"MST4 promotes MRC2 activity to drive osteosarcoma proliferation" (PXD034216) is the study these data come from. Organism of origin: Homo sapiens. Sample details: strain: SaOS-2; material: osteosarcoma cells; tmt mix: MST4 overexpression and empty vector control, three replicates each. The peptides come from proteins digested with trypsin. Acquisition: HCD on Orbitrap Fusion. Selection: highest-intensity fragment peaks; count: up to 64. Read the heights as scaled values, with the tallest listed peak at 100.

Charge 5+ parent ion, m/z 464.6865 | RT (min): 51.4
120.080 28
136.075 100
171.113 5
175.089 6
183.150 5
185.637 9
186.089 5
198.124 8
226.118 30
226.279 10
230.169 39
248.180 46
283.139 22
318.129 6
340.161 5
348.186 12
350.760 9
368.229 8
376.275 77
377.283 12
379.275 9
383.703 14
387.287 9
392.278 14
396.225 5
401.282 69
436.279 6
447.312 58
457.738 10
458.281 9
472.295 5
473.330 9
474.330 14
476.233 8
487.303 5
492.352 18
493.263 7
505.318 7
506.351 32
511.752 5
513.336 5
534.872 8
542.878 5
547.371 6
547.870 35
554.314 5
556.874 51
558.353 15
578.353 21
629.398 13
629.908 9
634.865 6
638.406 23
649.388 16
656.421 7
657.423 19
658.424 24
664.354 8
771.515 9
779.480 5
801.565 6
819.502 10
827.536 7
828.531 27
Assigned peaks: [(136.075, "Imm-Y"), (376.275, "y1+"), (401.282, "b3++"), (447.312, "y2+"), (556.874, "b6++"), (230.169, "whole tag"), (547.870, "b6-H2O++"), (506.351, "b5++"), (226.118, "int(PQ)"), (638.406, "b7++"), (283.139, "int(PQG)"), (578.353, "y3+"), (649.388, "y4+"), (392.278, "b3-H2O++"), (629.398, "b7-H2O++"), (819.502, "y6+"), (350.760, "b2++"), (198.124, "int(PQ-CO)"), (801.565, "b3+"), (779.480, "b10++"), (396.225, "int(PQGL)"), (171.113, "int(GL)")]
Rank 1: (tmt)-K(tmt)LTPITYPQGLAMAK(tmt) [99%]
Monoisotopic mass: 2318.4004 Da
Precursor mass error: -1.9 ppm
Bonds covered: 11 of 14
Order not fixed by the main ion series: K1-L2, P4-I5, P8-Q9